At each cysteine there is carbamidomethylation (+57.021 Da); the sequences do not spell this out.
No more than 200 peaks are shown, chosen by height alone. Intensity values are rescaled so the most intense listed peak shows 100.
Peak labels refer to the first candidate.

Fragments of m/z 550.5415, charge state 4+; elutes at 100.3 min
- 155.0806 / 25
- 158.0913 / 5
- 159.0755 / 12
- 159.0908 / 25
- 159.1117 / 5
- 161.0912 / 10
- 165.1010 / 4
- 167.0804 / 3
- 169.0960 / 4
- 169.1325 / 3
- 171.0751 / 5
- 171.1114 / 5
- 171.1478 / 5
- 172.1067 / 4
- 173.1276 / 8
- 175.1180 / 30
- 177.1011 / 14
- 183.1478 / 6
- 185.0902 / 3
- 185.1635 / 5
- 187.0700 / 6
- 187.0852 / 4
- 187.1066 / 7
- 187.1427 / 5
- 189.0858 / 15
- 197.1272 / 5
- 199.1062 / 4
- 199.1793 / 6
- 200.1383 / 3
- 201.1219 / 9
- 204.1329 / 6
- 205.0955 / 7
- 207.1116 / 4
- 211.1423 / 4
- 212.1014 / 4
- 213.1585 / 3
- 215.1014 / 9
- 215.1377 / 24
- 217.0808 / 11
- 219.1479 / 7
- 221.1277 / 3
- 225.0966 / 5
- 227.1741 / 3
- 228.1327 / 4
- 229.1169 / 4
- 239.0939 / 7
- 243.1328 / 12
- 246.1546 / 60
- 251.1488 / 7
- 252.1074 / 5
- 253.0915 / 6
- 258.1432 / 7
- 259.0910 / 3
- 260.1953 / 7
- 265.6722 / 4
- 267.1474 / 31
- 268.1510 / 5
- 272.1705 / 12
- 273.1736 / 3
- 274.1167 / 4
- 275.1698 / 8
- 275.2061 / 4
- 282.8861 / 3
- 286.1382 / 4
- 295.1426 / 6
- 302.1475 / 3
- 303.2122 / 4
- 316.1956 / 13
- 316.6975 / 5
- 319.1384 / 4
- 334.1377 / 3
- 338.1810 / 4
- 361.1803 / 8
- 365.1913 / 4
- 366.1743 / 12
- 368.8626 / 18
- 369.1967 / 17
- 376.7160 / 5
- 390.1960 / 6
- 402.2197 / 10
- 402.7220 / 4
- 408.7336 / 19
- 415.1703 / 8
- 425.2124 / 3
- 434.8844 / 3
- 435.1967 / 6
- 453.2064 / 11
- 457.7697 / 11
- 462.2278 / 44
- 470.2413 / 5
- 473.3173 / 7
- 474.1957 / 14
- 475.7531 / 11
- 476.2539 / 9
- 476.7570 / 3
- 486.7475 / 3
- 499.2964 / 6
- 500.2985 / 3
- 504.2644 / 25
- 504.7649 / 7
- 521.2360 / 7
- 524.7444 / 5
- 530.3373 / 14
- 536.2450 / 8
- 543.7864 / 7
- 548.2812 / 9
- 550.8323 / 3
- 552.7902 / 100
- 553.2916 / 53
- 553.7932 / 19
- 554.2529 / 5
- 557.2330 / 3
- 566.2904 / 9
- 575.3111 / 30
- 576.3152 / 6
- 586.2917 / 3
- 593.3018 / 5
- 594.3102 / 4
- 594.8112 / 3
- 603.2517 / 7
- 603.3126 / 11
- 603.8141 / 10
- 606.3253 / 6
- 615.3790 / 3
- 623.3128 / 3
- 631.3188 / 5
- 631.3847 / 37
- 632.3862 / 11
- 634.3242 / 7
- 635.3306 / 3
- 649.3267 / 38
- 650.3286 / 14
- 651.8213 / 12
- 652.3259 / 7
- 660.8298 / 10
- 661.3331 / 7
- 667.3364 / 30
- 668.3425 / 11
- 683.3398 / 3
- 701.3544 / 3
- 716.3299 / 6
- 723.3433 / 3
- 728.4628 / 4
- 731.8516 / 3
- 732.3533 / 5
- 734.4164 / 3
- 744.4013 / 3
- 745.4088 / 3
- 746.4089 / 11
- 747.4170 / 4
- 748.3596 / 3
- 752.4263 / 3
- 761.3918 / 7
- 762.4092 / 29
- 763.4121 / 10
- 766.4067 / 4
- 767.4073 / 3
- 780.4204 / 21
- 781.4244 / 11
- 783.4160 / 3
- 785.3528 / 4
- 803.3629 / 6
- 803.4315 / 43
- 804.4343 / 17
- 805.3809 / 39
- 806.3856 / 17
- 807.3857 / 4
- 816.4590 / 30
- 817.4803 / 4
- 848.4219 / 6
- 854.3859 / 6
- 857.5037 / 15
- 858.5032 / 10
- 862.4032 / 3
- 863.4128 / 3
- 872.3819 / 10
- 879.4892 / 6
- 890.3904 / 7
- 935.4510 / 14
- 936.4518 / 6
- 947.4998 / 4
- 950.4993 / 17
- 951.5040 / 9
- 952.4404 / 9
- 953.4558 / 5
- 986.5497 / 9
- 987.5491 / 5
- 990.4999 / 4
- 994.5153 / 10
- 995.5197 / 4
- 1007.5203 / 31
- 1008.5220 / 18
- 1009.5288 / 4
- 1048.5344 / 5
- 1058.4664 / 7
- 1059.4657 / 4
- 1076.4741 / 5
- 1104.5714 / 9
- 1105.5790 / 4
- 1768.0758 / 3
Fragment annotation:
| m/z | ion |
|---|---|
| 155.0806 | int(PG) |
| 158.0913 | y1-NH3 |
| 159.0755 | int(TG) |
| 171.1114 | int(GI) |
| 175.1180 | y1 |
| 177.1011 | int(GF-CO) |
| 185.1635 | int(IV-CO) |
| 187.1066 | int(VD-CO) |
| 187.1427 | int(LT-CO) |
| 189.0858 | int(DT-CO) |
| 197.1272 | int(LT-H2O) |
| 199.1062 | int(TP) |
| 200.1383 | y3-NH3²⁺ |
| 201.1219 | a2 |
| 205.0955 | int(GF) |
| 213.1585 | int(IV) |
| 215.1014 | int(VD) |
| 215.1377 | int(LT) |
| 217.0808 | int(DT) |
| 225.0966 | int(HS) |
| 228.1327 | int(GGI) |
| 229.1169 | b2 |
| 253.0915 | int(DH) |
| 265.6722 | y5²⁺ |
| 302.1475 | int(PGF) |
| 303.2122 | y2 |
| 316.1956 | y6²⁺ |
| 316.6975 | y6²⁺ iso1 |
| 338.1810 | a3 |
| 366.1743 | b3 |
| 368.8626 | y11³⁺ |
| 369.1967 | y11³⁺ iso1 |
| 402.2197 | y8²⁺ |
| 402.7220 | y8²⁺ iso1 |
| 425.2124 | a4 |
| 435.1967 | b4-H2O |
| 453.2064 | b4 |
| 473.3173 | y4 |
| 474.1957 | int(PGFGD) |
| 475.7531 | y9²⁺ |
| 476.2539 | y9²⁺ iso1 |
| 476.7570 | y9²⁺ iso2 |
| 504.2644 | y10²⁺ |
| 504.7649 | y10²⁺ iso1 |
| 530.3373 | y5 |
| 543.7864 | y11-H2O²⁺ |
| 548.2812 | b10²⁺ |
| 552.7902 | y11²⁺ |
| 553.2916 | y11²⁺ iso1 |
| 553.7932 | y11²⁺ iso2 |
| 566.2904 | b5 |
| 603.3126 | y12²⁺ |
| 603.8141 | y12²⁺ iso1 |
| 631.3847 | y6 |
| 632.3862 | y6 iso1 |
| 649.3267 | b6-H2O |
| 650.3286 | b6-H2O iso1 |
| 651.8213 | y13-H2O²⁺ |
| 652.3259 | y13-H2O²⁺ iso1 |
| 660.8298 | y13²⁺ |
| 661.3331 | y13²⁺ iso1 |
| 667.3364 | b6 |
| 668.3425 | b6 iso1 |
| 701.3544 | y14-H2O²⁺ |
| 746.4089 | y7 |
| 747.4170 | y7 iso1 |
| 752.4263 | a7 |
| 762.4092 | b7-H2O |
| 763.4121 | b7-H2O iso1 |
| 780.4204 | b7 |
| 781.4244 | b7 iso1 |
| 803.4315 | y8 |
| 804.4343 | y8 iso1 |
| 879.4892 | b8 |
| 950.4993 | y9 |
| 951.5040 | y9 iso1 |
| 990.4999 | y10-NH3 |
| 994.5153 | b9 |
| 995.5197 | b9 iso1 |
| 1007.5203 | y10 |
| 1008.5220 | y10 iso1 |
| 1009.5288 | y10 iso2 |
| 1104.5714 | y11 |
| 1105.5790 | y11 iso1 |
Proposed peptides:
- IDHSLTIVDTPGFGDTGGIKR [99%]
Molecular formula: C96H155N27O32; Calculated monoisotopic mass: 2198.1331 Da; Precursor mass error: +1.7 ppm; Explained intensity: 56%; Bonds covered: 18 of 20; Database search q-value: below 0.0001; Protein: Uncharacterized LOC115572542 (LOC115572543, A0A671UNH1); Species: Sparus aurata; Stretches of unproven order: I1-D2, G18-I19

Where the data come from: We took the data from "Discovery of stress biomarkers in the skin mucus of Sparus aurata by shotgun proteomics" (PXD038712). Sample species: Sparus aurata. Sample details: material: skin mucus; treatment: hypoxia. Digest: trypsin. Acquisition was done on Q Exactive.